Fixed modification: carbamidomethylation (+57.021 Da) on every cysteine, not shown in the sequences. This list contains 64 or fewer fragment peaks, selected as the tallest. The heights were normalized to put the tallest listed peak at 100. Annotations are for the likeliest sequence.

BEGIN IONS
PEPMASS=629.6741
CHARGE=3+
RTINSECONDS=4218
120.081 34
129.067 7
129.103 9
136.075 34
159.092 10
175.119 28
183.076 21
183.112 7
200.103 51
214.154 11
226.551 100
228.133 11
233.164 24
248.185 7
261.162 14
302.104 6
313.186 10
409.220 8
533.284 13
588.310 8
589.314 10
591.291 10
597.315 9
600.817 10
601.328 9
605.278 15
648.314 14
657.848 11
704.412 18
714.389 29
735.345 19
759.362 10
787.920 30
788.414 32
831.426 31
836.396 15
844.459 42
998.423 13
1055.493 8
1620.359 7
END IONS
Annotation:
* 175.119 = y1 +R
* 600.817 = y10++
* 657.848 = y11++ +N
* 714.389 = y12++ +L
* 787.920 = y13++ +F
* 844.459 = y14++ +L
* 200.103 = b2 +AQ
* 313.186 = b3 +L
* 183.076 = b2-NH3
* 120.081 = imm(F)
Shortlist: {"AQLFLNPTQVTDDLRR": "90%"}
Formula: C82H135N25O26
Mass error: -0.3 ppm
Bonds covered: 6 of 15
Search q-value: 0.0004
From protein: Creatinase/aminopeptidase (FOMPIDRAFT_1025722, S8DQN6)
Residues: 234-249
Measured neutral mass: 1886.000 Da
Stretches of unproven order: A1-Q2, P7-R15

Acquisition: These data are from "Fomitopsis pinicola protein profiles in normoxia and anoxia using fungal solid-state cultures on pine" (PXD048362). Sample source (organism): Fomitopsis pinicola. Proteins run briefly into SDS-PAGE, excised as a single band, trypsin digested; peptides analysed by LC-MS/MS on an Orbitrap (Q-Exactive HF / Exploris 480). Proteolysis: trypsin. Measured on Orbitrap Exploris 480.